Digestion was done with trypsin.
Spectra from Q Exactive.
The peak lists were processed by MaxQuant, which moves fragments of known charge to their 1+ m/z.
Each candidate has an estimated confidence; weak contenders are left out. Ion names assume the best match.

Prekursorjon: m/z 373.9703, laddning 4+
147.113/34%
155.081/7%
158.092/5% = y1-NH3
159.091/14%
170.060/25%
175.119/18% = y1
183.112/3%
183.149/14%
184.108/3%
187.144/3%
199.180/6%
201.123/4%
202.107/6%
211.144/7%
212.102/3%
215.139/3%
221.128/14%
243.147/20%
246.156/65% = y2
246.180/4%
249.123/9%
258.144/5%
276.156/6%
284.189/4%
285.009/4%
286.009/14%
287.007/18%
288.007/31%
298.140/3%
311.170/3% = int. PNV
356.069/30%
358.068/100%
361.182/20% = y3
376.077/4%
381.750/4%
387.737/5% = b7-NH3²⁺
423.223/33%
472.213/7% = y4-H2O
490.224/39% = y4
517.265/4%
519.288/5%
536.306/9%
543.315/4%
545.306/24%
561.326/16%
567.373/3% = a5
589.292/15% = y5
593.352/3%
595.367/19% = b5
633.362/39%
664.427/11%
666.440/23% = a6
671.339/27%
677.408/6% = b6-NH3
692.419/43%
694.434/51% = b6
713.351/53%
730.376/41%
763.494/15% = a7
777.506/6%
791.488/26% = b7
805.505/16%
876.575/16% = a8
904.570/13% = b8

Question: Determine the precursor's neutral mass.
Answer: 1491.852 Da, found by subtracting 1.00728 from the m/z and multiplying the difference by 4.

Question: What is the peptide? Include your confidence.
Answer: KRPNVVPIVEDAR
Reliability: 0.99

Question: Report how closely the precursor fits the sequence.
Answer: The calculated m/z is 373.9703, so the error is 0.0 ppm.